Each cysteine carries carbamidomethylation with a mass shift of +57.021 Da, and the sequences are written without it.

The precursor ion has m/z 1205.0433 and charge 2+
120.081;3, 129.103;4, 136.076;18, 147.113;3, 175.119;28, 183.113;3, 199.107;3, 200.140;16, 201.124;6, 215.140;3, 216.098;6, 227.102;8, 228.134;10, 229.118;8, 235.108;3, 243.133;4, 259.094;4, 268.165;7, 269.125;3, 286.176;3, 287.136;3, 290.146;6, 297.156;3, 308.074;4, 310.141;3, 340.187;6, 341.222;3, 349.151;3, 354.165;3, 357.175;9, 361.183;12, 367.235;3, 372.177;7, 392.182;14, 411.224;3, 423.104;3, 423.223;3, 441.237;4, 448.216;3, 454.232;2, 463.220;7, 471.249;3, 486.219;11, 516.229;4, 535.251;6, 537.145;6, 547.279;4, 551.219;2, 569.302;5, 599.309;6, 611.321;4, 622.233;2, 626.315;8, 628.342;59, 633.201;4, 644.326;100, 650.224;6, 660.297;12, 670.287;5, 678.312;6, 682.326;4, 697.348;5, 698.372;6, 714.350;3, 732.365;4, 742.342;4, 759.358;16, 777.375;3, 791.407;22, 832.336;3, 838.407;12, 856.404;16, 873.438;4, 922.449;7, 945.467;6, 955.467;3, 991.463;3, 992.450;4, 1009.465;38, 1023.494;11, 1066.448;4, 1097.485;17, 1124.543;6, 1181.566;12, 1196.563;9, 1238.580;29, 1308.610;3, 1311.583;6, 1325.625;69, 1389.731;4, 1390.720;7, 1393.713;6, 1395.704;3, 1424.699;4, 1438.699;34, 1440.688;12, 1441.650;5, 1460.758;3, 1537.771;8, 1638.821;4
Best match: CM(ox)DNLSFTVPLCVPDPPDSTK (confident, 99%)
Elemental formula: C102H161N25O36S3
Precursor error: +0.9 ppm
Backbone bonds with an ion: 12 of 20
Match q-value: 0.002
Precursor neutral mass: 2408.072 Da
Peptide ends: one end was not made by the enzyme
Order taken from the database: C1-M2, S6-T8, P10-C12, P17-T20
Ion assignments:
644.326  y6
1325.625  y12
1097.485  y10-H2O
856.404  y8
759.358  y7
838.407  y8-H2O
626.315  y6-H2O
537.145  b4
650.224  b5
633.201  b5-NH3
1066.448  b9-H2O
129.103  y1-H2O
682.326  int PLCVPD
547.279  y5
1424.699  y13
308.074  b2
147.113  y1
423.104  b3
120.081  imm(F)
955.467  y9
310.141  int PDP
1308.610  y12-NH3
622.233  a5

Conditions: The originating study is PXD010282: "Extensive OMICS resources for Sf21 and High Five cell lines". Organisms in this study: Spodoptera frugiperda and Trichoplusia ni. Recorded for this sample: strain: Sf21; material: cells; extract: tryptic peptides, high pH reversed-phase prefractionated; method: MaxQuant Andromeda peak list, HCD FTMS. The digest was prepared with trypsin. The software merged each recognised isotope cluster into one peak at charge 1.